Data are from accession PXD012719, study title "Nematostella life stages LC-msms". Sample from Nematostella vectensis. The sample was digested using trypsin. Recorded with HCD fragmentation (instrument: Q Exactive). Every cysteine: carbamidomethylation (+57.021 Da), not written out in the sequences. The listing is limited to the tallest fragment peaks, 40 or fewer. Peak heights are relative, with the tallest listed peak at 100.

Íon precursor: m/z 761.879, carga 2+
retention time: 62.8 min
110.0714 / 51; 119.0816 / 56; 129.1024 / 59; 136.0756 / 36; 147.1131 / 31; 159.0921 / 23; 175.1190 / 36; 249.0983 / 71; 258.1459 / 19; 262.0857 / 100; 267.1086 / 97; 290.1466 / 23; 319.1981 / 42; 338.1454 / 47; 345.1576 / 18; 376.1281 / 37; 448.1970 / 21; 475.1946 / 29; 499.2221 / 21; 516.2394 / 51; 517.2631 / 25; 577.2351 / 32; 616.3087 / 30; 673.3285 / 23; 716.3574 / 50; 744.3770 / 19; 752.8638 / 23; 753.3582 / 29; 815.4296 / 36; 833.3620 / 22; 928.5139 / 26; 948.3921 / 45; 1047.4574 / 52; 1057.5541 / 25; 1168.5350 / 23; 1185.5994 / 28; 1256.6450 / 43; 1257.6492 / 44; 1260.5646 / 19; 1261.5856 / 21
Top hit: EHAQELVSLPEDR, probability 99%
Formula: C64H103N19O24 | Backbone bonds with an ion: 9 of 12 | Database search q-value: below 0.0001 | Protein match: Ubiquinone biosynthesis monooxygenase COQ6, mitochondrial (NEMVEDRAFT_v1g182839, A7RWT5) | Location: 281-293 | Neutral mass: 1521.743 Da | Residues the ladder does not order: E1-H2, S8-L9, P10-E11
Marked peaks:
imm(H)	110.0714
y1	175.1190
b2-H2O	249.0983
b2	267.1086
y2	290.1466
b3	338.1454
b4-H2O	448.1970
y4-NH3	499.2221
y4	516.2394
b5-H2O	577.2351
y6	716.3574
precursor-H2O++	752.8638
precursor-NH3++	753.3582
y7	815.4296
y8	928.5139
y9	1057.5541
y10	1185.5994
y11	1256.6450
y11 M+1	1257.6492